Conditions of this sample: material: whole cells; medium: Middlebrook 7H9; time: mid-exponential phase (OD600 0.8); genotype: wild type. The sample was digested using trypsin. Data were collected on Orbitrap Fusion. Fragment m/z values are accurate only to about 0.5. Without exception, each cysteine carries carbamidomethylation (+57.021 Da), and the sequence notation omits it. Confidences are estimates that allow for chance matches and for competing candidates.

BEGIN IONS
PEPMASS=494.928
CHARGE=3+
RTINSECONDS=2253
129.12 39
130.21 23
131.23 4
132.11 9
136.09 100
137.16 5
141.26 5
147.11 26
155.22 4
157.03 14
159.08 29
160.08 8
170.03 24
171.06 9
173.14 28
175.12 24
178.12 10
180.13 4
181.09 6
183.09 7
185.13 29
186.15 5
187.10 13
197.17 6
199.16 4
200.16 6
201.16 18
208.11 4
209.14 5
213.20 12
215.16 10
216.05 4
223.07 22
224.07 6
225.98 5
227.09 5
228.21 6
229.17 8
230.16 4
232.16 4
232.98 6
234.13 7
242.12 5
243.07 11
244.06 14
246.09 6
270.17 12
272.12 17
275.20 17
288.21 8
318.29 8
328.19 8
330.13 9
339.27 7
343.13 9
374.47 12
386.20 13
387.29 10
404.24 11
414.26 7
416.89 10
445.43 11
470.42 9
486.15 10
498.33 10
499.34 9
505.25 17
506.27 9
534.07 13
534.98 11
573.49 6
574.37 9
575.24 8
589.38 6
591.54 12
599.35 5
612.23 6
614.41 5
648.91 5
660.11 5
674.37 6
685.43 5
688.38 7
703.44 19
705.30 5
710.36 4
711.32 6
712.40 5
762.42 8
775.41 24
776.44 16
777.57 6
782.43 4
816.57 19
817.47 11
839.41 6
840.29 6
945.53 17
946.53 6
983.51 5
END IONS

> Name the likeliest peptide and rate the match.
YSSSLELEEAVKK
Conf.: 99%

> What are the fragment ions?
* 129.12 = y1-H2O
* 136.09 = imm. Y
* 147.11 = y1
* 223.07 = a2 or y4^2+
* 275.20 = y2
* 445.43 = y4
* 573.49 = y10^2+
* 574.37 = y5
* 685.43 = y6-H2O
* 703.44 = y6
* 762.42 = b7-H2O
* 816.57 = y7
* 817.47 = y7 M+1
* 945.53 = y8
* 946.53 = y8 M+1